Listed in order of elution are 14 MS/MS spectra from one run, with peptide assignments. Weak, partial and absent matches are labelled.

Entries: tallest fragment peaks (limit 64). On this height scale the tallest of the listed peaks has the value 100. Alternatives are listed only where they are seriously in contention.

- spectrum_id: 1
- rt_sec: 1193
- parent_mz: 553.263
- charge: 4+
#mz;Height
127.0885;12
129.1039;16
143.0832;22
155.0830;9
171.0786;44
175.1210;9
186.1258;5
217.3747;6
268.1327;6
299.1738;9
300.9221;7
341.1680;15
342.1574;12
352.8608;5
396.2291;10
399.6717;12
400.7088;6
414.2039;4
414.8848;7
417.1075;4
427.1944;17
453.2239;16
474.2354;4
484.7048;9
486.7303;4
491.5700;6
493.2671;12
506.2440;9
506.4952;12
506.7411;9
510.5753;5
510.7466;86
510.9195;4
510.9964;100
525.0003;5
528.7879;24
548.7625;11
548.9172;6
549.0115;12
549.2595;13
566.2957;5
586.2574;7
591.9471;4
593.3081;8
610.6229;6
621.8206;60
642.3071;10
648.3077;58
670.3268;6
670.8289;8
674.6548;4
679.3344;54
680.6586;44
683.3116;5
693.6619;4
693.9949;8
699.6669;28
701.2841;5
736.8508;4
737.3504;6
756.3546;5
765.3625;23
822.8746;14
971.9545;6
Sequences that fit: no confident match
Observed mass: 2209.023 Da

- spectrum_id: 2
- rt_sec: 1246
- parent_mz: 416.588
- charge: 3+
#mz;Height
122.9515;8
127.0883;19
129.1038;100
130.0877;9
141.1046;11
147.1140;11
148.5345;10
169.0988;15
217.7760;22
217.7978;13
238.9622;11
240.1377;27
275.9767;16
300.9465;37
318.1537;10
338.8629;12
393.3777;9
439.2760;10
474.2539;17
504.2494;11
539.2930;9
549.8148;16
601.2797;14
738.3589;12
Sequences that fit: no peptide assigned
Observed mass: 1246.742 Da

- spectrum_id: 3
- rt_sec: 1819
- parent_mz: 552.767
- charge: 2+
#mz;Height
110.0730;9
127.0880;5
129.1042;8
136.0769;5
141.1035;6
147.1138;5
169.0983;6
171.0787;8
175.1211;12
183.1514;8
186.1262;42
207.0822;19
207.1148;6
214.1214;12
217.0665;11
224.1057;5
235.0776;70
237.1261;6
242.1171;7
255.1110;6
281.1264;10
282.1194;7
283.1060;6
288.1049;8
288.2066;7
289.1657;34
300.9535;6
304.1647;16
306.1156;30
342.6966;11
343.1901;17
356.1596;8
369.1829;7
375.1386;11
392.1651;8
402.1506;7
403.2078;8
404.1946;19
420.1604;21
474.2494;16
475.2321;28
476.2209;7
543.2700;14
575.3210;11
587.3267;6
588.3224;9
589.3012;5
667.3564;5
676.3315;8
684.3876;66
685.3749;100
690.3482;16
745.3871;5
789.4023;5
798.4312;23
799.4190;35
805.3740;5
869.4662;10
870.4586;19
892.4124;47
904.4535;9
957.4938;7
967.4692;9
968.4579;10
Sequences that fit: unidentified
Observed mass: 1103.519 Da

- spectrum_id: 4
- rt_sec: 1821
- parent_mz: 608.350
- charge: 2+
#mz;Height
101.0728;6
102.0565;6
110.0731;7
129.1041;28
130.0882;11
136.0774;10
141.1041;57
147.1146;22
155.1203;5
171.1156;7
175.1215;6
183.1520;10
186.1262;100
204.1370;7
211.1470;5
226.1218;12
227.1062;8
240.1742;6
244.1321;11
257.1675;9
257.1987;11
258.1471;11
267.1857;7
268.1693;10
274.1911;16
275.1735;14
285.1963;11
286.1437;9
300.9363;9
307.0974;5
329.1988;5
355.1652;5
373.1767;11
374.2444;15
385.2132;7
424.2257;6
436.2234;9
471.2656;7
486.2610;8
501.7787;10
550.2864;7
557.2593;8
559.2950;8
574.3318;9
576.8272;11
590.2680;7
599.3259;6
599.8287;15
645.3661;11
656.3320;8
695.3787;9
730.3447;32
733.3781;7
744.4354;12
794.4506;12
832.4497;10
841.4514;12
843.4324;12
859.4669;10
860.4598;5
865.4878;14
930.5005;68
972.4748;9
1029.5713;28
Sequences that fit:
* KNLTQQEVAGK, 0.80
* something else, 0.20
Observed mass: 1214.685 Da
Peak annotations: 101.0728 [Q immonium], 102.0565 [E immonium], 129.1041 [y1-H2O], 130.0882 [y1-NH3], 147.1146 [y1], 186.1262 [y2-H2O], 204.1370 [y2], 226.1218 [b2-NH3], 258.1471 [y3-NH3], 275.1735 [y3], 374.2444 [y4], 471.2656 [b8 2+], 486.2610 [y5-NH3], 599.8287 [precursor-NH3 2+], 843.4324 [y8-NH3], 860.4598 [y8]

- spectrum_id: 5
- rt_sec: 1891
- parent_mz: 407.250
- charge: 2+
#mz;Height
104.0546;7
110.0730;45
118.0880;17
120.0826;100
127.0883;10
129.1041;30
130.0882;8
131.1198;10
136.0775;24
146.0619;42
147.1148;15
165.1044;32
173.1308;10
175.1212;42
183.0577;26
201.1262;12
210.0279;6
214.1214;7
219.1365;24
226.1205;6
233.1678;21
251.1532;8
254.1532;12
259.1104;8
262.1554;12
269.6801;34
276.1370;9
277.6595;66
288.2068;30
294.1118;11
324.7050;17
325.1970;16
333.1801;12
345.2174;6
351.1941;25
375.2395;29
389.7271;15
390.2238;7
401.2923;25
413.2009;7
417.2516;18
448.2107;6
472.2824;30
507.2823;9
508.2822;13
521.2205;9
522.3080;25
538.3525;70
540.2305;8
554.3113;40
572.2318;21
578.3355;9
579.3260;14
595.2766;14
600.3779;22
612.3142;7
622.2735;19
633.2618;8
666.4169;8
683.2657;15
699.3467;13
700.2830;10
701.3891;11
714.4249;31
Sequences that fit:
* EVLPSIR, 0.55
* something else, 0.45
Observed mass: 812.485 Da
Peak annotations: 175.1212 [y1], 201.1262 [a2], 288.2068 [y2], 375.2395 [y3], 472.2824 [y4], 508.2822 [b5-H2O], 666.4169 [y6-H2O]

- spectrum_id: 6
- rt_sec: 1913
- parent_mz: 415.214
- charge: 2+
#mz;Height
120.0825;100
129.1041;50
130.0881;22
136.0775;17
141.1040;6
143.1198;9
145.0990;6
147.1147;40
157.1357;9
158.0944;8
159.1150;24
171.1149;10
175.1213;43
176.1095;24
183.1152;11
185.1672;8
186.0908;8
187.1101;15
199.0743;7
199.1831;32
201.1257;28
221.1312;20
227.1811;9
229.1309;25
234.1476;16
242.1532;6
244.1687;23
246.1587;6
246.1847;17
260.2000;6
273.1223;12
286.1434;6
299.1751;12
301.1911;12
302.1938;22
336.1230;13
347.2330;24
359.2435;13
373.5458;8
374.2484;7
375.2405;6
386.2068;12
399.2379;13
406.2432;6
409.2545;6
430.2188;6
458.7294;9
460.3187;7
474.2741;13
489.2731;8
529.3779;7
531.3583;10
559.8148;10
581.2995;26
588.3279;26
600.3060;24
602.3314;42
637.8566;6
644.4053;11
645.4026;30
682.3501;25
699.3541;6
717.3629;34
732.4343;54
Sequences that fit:
* FTGDYVK, 0.55
* something else, 0.45
Observed mass: 828.413 Da
Peak annotations: 120.0825 [F immonium], 130.0881 [y1-NH3], 136.0775 [Y immonium], 147.1147 [y1], 221.1312 [a2], 246.1847 [y2], 581.2995 [y5], 682.3501 [y6]

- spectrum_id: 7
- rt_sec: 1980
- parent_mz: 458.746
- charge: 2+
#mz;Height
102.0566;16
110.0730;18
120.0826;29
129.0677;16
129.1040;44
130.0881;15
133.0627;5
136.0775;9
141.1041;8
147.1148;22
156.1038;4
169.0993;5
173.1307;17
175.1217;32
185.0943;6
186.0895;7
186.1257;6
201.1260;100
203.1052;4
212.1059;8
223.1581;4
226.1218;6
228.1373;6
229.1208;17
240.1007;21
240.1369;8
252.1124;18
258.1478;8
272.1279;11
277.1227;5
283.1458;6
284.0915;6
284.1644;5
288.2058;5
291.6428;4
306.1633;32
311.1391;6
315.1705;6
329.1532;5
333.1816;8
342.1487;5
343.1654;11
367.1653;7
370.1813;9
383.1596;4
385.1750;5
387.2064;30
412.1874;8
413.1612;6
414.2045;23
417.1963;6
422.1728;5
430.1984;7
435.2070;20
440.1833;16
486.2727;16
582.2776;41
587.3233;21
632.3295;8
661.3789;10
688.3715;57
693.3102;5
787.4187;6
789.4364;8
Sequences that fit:
* DITTVPDR, 0.85
* something else, 0.15
Calculated mass: 915.4662 Da; Share of listed intensity explained: 32%; Observed mass: 915.477 Da
Peak annotations: 175.1217 [y1], 201.1260 [a2], 229.1208 [b2], 370.1813 [y3-NH3], 387.2064 [y3], 486.2727 [y4], 587.3233 [y5], 688.3715 [y6]

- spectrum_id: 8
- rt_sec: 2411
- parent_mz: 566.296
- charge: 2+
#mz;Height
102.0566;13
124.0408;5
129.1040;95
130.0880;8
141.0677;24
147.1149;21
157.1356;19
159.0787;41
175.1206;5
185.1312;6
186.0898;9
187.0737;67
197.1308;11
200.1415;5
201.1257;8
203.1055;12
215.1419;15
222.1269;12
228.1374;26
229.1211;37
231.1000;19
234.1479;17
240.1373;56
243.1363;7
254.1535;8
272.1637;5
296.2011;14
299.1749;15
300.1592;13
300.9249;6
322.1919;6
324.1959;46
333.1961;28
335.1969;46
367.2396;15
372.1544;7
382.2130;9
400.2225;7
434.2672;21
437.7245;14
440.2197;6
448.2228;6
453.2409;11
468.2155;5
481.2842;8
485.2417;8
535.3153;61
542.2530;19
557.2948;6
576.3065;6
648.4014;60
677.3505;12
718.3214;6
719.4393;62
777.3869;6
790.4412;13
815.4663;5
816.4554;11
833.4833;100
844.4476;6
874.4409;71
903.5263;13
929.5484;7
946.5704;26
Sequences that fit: not identified
Observed mass: 1130.577 Da

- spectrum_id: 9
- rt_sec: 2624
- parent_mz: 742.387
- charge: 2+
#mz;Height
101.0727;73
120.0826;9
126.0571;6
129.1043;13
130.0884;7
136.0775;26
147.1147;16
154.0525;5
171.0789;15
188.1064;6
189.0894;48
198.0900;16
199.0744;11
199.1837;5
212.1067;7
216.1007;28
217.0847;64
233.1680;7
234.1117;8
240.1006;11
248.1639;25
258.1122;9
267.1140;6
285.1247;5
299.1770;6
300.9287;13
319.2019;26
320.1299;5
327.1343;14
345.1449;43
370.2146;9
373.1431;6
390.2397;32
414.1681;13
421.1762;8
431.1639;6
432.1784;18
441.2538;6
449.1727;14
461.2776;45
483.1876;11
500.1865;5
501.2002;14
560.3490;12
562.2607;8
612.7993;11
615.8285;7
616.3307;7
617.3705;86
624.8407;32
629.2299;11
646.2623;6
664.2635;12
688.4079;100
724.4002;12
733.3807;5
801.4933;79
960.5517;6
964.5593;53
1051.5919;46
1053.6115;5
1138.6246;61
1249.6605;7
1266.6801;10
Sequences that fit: none found
Observed mass: 1482.759 Da

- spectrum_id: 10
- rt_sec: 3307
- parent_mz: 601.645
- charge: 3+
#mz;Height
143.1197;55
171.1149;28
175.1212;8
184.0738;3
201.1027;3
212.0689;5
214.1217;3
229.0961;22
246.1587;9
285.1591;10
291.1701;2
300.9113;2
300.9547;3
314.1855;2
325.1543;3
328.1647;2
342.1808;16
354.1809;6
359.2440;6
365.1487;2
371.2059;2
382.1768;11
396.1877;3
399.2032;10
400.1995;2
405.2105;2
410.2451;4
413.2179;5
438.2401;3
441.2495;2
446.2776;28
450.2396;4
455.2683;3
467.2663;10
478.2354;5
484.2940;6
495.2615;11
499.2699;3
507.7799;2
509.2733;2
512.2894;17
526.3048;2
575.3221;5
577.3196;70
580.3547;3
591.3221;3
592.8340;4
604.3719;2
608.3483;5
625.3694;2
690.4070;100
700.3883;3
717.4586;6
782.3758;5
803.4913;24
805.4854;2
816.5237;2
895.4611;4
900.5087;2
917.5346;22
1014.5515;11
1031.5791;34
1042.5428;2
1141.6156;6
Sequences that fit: no peptide assigned
Observed mass: 1801.913 Da

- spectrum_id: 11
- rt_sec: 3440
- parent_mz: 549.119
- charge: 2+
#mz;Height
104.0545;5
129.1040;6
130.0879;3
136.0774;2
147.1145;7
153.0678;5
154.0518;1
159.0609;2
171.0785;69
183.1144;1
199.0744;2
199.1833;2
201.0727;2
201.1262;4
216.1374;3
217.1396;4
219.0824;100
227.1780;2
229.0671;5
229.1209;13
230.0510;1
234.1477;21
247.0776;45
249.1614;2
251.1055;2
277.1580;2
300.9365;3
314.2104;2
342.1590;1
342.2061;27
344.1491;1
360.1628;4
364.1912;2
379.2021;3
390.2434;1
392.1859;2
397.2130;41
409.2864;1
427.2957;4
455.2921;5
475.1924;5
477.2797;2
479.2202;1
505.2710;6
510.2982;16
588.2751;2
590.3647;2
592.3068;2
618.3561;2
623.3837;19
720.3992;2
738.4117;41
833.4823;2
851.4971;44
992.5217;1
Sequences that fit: none found
Observed mass: 1096.223 Da

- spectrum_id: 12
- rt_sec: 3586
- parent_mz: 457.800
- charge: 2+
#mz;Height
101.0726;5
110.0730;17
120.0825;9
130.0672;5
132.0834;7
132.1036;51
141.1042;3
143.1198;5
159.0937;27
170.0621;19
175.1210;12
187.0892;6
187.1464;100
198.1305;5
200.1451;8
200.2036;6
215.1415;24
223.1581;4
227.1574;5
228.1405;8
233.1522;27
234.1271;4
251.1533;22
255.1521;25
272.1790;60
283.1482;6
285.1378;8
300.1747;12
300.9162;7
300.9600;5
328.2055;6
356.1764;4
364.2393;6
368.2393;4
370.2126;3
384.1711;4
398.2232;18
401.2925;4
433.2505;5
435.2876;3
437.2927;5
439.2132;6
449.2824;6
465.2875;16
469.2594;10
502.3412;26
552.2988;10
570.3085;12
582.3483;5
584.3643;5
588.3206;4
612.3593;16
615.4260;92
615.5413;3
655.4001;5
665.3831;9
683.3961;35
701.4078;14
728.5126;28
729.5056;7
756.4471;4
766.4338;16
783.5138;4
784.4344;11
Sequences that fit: no confident match
Observed mass: 913.585 Da

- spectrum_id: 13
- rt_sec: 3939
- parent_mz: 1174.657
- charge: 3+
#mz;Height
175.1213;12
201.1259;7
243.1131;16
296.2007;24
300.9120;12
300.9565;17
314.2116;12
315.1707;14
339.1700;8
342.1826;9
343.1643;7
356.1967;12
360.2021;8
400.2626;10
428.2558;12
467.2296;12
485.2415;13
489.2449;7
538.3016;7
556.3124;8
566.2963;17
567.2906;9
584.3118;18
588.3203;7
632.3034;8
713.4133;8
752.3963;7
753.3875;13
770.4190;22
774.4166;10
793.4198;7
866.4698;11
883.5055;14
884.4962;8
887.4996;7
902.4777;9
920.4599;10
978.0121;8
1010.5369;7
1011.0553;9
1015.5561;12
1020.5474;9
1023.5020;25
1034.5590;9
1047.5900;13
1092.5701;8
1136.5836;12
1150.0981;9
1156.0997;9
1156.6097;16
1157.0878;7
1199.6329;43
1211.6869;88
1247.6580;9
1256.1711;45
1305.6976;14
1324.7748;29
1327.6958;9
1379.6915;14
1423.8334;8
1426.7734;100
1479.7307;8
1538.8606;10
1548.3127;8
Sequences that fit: none found
Observed mass: 3520.949 Da

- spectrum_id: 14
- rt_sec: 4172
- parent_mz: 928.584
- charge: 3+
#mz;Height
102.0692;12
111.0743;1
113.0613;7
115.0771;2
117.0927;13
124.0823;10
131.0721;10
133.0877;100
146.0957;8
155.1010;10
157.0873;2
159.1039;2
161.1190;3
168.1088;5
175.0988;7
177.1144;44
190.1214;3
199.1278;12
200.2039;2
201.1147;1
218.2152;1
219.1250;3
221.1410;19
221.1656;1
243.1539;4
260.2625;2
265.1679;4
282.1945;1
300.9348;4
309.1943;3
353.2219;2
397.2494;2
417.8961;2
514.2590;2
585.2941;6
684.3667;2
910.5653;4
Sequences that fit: no peptide assigned
Observed mass: 2782.730 Da

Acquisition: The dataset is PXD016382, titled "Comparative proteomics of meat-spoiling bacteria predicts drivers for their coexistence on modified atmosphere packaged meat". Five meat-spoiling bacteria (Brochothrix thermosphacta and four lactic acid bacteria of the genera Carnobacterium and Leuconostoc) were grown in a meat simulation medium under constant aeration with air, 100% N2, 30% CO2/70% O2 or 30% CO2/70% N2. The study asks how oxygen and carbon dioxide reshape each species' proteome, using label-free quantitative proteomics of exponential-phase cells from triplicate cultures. Recorded for this sample: material: bacterial cells; medium: meat simulation medium; time: exponential growth phase. Proteins were cut into peptides with trypsin. The instrument in this experiment was Q Exactive HF-X; ions were fragmented by HCD.